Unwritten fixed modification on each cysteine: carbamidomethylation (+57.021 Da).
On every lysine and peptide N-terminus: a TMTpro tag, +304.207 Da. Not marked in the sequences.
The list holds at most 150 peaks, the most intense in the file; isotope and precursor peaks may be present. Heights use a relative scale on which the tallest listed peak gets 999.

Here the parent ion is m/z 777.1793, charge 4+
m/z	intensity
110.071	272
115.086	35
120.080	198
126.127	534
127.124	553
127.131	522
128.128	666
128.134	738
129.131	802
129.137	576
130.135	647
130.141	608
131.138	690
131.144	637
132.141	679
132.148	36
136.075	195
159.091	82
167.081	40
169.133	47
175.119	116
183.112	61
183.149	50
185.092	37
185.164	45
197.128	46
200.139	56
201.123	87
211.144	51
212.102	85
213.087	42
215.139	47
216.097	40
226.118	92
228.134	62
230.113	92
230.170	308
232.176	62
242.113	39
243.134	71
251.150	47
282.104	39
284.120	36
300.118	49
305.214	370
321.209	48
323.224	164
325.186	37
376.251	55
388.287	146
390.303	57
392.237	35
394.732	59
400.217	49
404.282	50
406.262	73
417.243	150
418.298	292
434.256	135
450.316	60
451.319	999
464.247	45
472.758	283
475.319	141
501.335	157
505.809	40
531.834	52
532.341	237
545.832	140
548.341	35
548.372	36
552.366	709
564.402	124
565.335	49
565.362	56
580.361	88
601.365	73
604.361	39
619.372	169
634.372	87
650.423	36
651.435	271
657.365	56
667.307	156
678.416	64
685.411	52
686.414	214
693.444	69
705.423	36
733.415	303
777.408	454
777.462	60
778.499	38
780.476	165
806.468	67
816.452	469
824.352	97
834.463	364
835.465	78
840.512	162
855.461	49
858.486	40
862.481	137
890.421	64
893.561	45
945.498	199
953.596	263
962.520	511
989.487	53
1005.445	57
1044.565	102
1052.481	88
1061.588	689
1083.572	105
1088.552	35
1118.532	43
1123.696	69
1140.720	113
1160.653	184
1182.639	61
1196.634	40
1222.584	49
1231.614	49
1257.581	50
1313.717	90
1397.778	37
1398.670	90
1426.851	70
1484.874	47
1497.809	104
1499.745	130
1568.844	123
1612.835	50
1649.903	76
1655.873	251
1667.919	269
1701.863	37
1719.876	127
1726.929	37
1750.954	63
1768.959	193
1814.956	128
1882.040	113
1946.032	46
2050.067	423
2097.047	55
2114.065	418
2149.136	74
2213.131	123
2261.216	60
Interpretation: LNSNTQVVLLSATM[+15.9949]PSDVLEVTK + a sodium ion in place of a proton (+21.982 Da) (site open)
Reliability: fairly confident, 90%
Protein: Eukaryotic initiation factor 4A-I (Eif4a1, P60843) | Residues: 203-225
Peak annotations: reporter (126.13) | reporter (127.12) | reporter (127.13) | reporter (128.13) | reporter (128.13) | reporter (129.13) | reporter (129.14) | reporter (130.14) | reporter (130.14) | reporter (131.14) | reporter (131.14) | reporter (132.14) | reporter (132.15) | internal PS-H2O (167.08) | internal LS-H2O (183.11) | internal PS (185.09) | internal QV-CO (200.14) | internal LS (201.12) | internal TQ-H2O (212.10) | internal LE-CO (215.14) | internal NT (216.10) | internal QV (228.13) | internal TQ (230.11) | internal LE (243.13) | cleaved tag (305.21) | a1 (390.30) | b1 (418.30) | y1 (451.32) | b2 (532.34) | y2 (552.37) | b3-H2O (601.37) | b3 (619.37) | y3 (651.44) | y9^2+ (657.37) | a4 (705.42) | b4 (733.42) | y4 (780.48) | a5 (806.47) | b5-H2O (816.45) | b5 (834.46) | b5 isotope (835.47) | y5 (893.56) | b6-NH3 (945.50) | b6 (962.52) | b7-NH3 (1044.57) | b7 (1061.59) | b8 (1160.65) | y9 (1313.72) | y11-CH4SO (1497.81) | y12-CH4SO (1568.84) | y13-CH4SO (1655.87) | y13-H2O (1701.86) | y13 (1719.88) | y14-CH4SO (1768.96) | y14-H2O (1814.96) | y15-CH4SO (1882.04) | y15 (1946.03) | b17-CH4SO (2050.07) | b17-NH3 (2097.05) | b17 (2114.07) | b18-CH4SO (2149.14) | b18 (2213.13)

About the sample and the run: Organism(s): Mus musculus. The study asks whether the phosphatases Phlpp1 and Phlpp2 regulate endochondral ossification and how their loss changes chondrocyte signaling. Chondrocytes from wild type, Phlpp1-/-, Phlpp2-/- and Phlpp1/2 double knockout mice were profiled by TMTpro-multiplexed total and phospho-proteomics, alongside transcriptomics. Experimental condition: material: chondrocytes; extract: total protein (unenriched); fraction: 10. Digest: trypsin. What were the spectra measured on? Orbitrap Fusion Lumos.